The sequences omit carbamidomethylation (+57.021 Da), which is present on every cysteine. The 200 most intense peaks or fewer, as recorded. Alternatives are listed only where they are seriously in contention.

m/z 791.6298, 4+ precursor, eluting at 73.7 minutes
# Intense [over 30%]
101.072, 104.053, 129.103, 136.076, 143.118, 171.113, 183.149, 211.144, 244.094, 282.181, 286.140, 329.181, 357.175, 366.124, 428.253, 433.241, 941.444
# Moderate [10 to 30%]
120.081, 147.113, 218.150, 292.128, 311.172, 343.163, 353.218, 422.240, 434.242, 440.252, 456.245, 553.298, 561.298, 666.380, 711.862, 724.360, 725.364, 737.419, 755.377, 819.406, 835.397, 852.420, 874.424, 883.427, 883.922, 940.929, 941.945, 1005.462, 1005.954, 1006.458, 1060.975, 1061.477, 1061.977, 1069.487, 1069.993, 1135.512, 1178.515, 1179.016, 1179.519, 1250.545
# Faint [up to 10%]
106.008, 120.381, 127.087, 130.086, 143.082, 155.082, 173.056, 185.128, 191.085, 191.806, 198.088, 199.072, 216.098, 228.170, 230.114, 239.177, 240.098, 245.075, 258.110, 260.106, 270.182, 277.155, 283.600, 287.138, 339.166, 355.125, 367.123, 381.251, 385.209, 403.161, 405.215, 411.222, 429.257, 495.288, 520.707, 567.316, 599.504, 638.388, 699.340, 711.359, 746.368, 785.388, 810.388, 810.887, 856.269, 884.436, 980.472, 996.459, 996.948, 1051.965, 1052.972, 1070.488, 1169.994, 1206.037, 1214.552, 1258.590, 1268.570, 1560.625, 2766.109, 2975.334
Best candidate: VADGLPLAASMQEDEQSGRDLQQYQSQAK [almost certain]
PTMs: none
Formula: C131H211N39O50S
Calculated monoisotopic mass: 3162.4888 Da
Error: +0.4 ppm
Backbone bonds with an ion: 18 of 28
Measured neutral mass: 3162.490 Da
Residues whose order the peaks leave open: V1-A2, A9-M11, E13-D14, E15-S17, G18-L21, S26-Q27
Peak labels: 183.15 internal LP-CO | 282.18 internal PLA | 211.14 internal LP | 143.12 a2 | 433.24 y4 | 329.18 y3-NH3 | 286.14 b3 | 428.25 a5 | 104.05 immonium M | 129.10 y1-H2O | 136.08 immonium Y | 171.11 b2 | 357.18 internal DLQ | 244.09 internal ADG | 101.07 immonium Q | 724.36 y6 | 218.15 y2 | 353.22 internal PLAA | 1061.48 y18-NH3^2+ isotope | 456.25 b5 | 1069.49 y18^2+ | 1005.46 y17^2+ | 147.11 y1 | 1069.99 y18^2+ isotope | 883.43 y15^2+ | 1061.98 y18-NH3^2+ 2nd isotope | 1060.98 y18-NH3^2+ | 852.42 y7 | 883.92 y15^2+ isotope | 561.30 y5 | 343.16 b4 | 666.38 b7 | 725.36 y6 isotope | 737.42 b8 | 553.30 b6 | 292.13 internal QY | 434.24 y4 isotope | 835.40 y7-NH3 | 711.86 y12^2+ isotope | 440.25 internal PLAAS | 874.42 y15-H2O^2+ | 381.25 internal GLPL | 810.89 y14-NH3^2+ isotope | 130.09 y1-NH3 | 996.46 y17-H2O^2+ | 230.11 internal AAS | 810.39 y14-NH3^2+ | 1070.49 y18^2+ 2nd isotope | 746.37 y13-NH3^2+ | 240.10 internal QE-H2O | 185.13 internal LA | 245.08 internal ED | 980.47 y8 | 996.95 y17-NH3^2+ | 173.06 internal DG | 198.09 internal QS-H2O | 711.36 y12^2+ | 260.11 internal MQ | 429.26 a5 isotope | 216.10 internal QS | 638.39 a7 | 143.08 internal AA | 258.11 internal QE

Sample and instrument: Organism(s): Homo sapiens. The study characterises protein phosphorylation changes in human primary macrophages infected with influenza A virus (H3N2 Udorn) for 6 hours, compared with uninfected cells. Digested lysates were fractionated by strong cation exchange, and the fractions were phosphopeptide-enriched and analysed by LC-MS/MS. Proteolysis: trypsin. The technique used to fragment the peptides was HCD.